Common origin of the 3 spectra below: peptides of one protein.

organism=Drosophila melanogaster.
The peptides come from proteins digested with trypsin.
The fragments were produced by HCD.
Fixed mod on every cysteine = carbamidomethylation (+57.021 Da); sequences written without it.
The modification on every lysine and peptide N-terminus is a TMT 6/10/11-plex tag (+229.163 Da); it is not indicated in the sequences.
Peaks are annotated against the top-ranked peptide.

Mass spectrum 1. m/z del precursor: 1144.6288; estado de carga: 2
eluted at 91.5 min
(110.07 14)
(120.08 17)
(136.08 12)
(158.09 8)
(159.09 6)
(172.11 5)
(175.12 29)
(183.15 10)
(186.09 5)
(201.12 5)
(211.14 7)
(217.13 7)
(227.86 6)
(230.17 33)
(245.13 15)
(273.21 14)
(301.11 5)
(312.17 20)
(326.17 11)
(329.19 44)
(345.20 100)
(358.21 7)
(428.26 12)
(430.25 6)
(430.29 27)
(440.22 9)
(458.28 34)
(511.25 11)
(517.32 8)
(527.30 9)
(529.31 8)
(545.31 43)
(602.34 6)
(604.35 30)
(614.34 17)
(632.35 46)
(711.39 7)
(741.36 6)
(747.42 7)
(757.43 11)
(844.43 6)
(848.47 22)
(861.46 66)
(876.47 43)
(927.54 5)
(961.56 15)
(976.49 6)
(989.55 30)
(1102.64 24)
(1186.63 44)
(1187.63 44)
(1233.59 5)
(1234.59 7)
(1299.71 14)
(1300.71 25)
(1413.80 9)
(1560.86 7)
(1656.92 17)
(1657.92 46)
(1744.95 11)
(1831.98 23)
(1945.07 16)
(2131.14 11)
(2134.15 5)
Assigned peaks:
* 175.12 = y1
* 329.19 = y3
* 428.26 = y4
* 529.31 = y5
* 747.42 = y7
* 861.46 = y8
* 976.49 = y9
* 1186.63 = y11
* 1299.71 = y12
* 1656.92 = y15
* 345.20 = b1
* 458.28 = b2
* 545.31 = b3
* 632.35 = b4
* 876.47 = b6
* 989.55 = b7
* 1102.64 = b8
* 158.09 = y1-NH3
* 312.17 = y3-NH3
* 844.43 = y8-NH3
* 527.30 = b3-H2O
* 614.34 = b4-H2O
* 711.39 = b5-H2O
* 430.29 = a2
* 517.32 = a3
* 604.35 = a4
* 848.47 = a6
* 961.56 = a7
* 183.15 = internal LP-CO
* 186.09 = internal NA
* 201.12 = internal IS
* 211.14 = internal LP
* 217.13 = internal PF-CO
* 245.13 = internal PF
* 301.11 = internal DNA
* 326.17 = internal PID
* 358.21 = internal PFI
* 440.22 = internal PIDN
* 511.25 = internal PIDNA
* 120.08 = immonium F
* 230.17 = whole tag
* 1187.63 = y11 13C
ID: DISSPFILPIDNAFTVPGR (99%)

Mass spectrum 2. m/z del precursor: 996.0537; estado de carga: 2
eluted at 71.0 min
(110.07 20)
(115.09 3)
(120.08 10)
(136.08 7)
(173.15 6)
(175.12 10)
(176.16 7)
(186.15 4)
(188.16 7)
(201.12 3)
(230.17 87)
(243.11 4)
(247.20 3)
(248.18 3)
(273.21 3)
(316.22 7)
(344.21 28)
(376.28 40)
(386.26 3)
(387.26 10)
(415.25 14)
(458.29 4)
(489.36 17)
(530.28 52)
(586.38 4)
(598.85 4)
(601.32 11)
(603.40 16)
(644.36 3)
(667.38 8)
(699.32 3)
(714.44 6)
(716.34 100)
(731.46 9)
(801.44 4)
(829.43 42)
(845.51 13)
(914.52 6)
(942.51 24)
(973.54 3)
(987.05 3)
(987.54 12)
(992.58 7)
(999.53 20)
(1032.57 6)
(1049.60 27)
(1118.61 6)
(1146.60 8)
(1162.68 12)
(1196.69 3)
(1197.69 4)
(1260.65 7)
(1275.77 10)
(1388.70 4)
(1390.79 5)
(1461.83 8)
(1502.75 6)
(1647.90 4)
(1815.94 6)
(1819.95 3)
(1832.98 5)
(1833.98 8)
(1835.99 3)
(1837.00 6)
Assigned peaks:
* 376.28 = y1
* 489.36 = y2
* 603.40 = y3
* 731.46 = y4
* 845.51 = y5
* 992.58 = y6
* 1049.60 = y7
* 1162.68 = y8
* 1275.77 = y9
* 1390.79 = y10
* 1461.83 = y11
* 1647.90 = y13
* 344.21 = b1
* 415.25 = b2
* 530.28 = b3
* 601.32 = b4
* 716.34 = b5
* 829.43 = b6
* 942.51 = b7
* 999.53 = b8
* 1146.60 = b9
* 1260.65 = b10
* 1388.70 = b11
* 1502.75 = b12
* 586.38 = y3-NH3
* 714.44 = y4-NH3
* 1032.57 = y7-NH3
* 699.32 = b5-NH3
* 316.22 = a1
* 387.26 = a2
* 801.44 = a6
* 914.52 = a7
* 1118.61 = a9
* 987.05 = prec-H2O++
* 987.54 = prec-NH3++
* 243.11 = internal NQ
* 120.08 = immonium F
* 230.17 = whole tag
ID: NADADLLGFNQNLK (99%)

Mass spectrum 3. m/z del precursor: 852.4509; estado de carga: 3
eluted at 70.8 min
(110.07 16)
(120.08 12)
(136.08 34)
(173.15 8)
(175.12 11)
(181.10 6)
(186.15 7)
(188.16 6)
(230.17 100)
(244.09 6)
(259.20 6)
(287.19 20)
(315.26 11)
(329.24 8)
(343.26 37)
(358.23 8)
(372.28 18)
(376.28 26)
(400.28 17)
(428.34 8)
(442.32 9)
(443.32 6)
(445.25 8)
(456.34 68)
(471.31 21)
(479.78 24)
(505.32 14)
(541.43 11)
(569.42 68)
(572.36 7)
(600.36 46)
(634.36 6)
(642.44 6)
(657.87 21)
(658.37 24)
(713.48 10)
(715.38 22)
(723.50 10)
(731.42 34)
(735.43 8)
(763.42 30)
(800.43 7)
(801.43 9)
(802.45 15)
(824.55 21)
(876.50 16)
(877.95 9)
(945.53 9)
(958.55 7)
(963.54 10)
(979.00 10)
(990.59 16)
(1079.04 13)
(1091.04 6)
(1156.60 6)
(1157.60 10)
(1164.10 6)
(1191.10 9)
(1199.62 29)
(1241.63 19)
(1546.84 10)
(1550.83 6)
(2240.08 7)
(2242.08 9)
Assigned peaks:
* 376.28 = y1
* 505.32 = y2
* 634.36 = y3
* 731.42 = y4
* 802.45 = y5
* 958.55 = y6
* 479.78 = y6++
* 657.87 = y9++
* 715.38 = y10++
* 287.19 = b1
* 400.28 = b2
* 471.31 = b3
* 600.36 = b4
* 763.42 = b5
* 876.50 = b6
* 963.54 = b7
* 1241.63 = b9
* 945.53 = b7-H2O
* 259.20 = a1
* 372.28 = a2
* 443.32 = a3
* 572.36 = a4
* 735.43 = a5
* 136.08 = immonium Y
* 230.17 = whole tag
* 658.37 = y9++ 13C
ID: GLAEYLSYDQIDRAPEEK (99%)

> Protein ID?
Elongation factor Tu, mitochondrial (mEFTu2, Q7K3V6).

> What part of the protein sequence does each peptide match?
GLAEYLSYDQIDRAPEEK (85-102), DISSPFILPIDNAFTVPGR (252-270), NADADLLGFNQNLK (286-299).

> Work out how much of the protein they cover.
51 of the 456 residues, or 11%.